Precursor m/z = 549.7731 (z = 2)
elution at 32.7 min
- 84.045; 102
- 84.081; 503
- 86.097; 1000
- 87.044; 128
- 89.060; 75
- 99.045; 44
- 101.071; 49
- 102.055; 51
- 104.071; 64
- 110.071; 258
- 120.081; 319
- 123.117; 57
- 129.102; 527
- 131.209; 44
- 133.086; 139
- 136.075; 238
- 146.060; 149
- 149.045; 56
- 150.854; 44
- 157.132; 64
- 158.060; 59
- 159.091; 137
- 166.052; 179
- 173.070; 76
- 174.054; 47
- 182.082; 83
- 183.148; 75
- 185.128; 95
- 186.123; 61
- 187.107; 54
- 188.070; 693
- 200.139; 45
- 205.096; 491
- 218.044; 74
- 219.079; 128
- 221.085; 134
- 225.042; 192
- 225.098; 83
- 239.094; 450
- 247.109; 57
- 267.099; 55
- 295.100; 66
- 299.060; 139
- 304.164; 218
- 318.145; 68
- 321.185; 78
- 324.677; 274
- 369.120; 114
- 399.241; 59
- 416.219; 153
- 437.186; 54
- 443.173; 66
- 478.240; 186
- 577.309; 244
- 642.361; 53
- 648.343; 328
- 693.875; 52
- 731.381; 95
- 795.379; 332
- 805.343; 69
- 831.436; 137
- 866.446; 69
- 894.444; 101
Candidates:
  HSGPVVAM[Oxidation]VW (0.99)
PTMs: oxidation on M8
Formula: C50H75N13O13S
Calculated monoisotopic mass: 1097.5328 Da
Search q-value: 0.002
Observed mass: 1097.532 Da
Matched peaks: 205.096 [y(1)], 795.379 [b(8)], 648.343 [b(7)], 324.677 [b(7)++], 110.071 [imm H], 577.309 [b(6)], 304.164 [y(2)], 478.240 [b(5)], 159.091 [imm W], 894.444 [b(9)], 731.381 [b(8)-CH4SO], 225.098 [b(2)], 318.145 [VAM[Oxidation] internal]

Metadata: The sample was sourced from Homo sapiens. Digestion enzyme: none used. The instrument in this experiment was Q Exactive HF.